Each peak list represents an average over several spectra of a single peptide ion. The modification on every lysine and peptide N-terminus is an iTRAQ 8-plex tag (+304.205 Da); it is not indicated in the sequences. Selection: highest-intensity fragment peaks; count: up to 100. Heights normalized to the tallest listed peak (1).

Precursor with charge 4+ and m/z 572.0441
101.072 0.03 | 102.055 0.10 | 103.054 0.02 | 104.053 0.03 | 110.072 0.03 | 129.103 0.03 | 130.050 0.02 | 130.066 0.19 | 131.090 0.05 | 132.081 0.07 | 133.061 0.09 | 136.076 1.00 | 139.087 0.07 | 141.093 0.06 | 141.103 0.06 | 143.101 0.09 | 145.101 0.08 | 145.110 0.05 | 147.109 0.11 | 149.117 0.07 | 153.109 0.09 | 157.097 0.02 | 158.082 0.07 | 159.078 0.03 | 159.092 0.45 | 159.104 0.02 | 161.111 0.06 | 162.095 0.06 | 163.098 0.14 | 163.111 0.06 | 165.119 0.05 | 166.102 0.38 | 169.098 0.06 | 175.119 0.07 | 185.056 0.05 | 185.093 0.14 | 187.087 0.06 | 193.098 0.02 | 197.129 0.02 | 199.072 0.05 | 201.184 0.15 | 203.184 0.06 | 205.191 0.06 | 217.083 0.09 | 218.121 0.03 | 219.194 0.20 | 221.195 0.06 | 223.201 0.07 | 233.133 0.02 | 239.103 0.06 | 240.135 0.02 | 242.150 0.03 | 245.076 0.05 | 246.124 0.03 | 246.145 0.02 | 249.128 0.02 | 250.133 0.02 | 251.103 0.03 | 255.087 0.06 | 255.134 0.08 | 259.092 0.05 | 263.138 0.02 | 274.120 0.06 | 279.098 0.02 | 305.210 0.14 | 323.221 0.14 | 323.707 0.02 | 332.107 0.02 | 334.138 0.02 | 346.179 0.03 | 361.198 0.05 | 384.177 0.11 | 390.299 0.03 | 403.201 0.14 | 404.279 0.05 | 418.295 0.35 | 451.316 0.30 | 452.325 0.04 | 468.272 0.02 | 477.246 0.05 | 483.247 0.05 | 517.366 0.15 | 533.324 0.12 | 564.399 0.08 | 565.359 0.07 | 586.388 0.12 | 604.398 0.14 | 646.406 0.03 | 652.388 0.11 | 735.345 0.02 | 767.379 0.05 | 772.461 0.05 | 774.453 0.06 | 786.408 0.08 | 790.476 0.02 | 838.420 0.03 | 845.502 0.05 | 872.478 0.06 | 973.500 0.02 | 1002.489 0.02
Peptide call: LVSWYDN[Deamidated]ETGYSNK - 99%
PTMs: deamidation on N7
Calculated mass: 2284.1473 Da
Matched intensity: 38%
Backbone bonds with an ion: 8 of 13
Protein: Glyceraldehyde-3-phosphate dehydrogenase A (gapA, P0A9B2)
Position in protein: 308-321
Taxon: Escherichia coli
Stretches of unproven order: Y5-T9, G10-Y11
Marked peaks:
ion	m/z
immonium E	102.055
immonium Y	136.076
immonium W	159.092
whole tag	305.210
a1	390.299
b1	418.295
y1	451.316
y1 M+1	452.325
b2	517.366
y2	565.359
b3-H2O	586.388
b3	604.398
y3	652.388
b4-H2O	772.461
b4	790.476
y5	872.478

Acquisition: The material is from Escherichia coli. Precursors were fragmented using HCD.